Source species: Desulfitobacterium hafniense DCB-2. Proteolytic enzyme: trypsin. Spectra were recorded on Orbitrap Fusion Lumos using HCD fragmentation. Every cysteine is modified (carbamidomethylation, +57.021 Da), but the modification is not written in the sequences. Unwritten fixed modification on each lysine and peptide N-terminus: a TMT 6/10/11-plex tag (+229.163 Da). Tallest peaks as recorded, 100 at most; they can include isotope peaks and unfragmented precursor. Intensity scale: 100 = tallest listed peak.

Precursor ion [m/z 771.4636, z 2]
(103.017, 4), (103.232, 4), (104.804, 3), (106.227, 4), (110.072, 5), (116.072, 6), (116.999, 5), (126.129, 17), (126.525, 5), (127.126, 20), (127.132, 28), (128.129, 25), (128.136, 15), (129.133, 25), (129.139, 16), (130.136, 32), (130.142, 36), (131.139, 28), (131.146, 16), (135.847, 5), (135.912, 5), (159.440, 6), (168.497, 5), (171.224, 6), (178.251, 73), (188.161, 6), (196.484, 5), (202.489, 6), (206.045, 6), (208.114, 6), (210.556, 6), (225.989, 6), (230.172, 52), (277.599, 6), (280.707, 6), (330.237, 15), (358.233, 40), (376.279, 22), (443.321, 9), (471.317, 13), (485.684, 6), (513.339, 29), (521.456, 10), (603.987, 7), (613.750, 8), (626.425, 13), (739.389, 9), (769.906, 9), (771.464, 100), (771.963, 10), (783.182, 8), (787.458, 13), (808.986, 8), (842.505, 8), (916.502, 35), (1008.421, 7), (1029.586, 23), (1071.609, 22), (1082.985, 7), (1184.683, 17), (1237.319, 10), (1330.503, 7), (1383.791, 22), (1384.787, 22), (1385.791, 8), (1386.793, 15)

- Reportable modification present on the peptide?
  No, there is none to report.

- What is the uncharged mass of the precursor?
  With 1.00728 as the proton mass, (m/z − 1.00728) × 2 = 1540.913 Da.

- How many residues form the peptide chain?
  Peptide length = 9 residues.

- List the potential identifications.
  QITQSEIHK
Probability: 0.99

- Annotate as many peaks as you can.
  771.464 parent++, 230.172 whole tag, 358.233 b1, 130.142 reporter, 916.502 b6, 130.136 reporter, 513.339 y2, 127.132 reporter, 131.139 reporter, 128.129 reporter, 129.133 reporter, 1029.586 b7, 1071.609 y7, 376.279 y1, 127.126 reporter, 126.129 reporter, 131.146 reporter, 129.139 reporter, 128.136 reporter, 330.237 a1, 787.458 b5, 471.317 b2, 626.425 y3, 771.963 parent++ iso1, 443.321 a2, 842.505 y5, 110.072 imm. H

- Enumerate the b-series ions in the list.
  b1, b2, b5, b6 and b7.

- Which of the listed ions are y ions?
  y1, y2, y3, y5 and y7.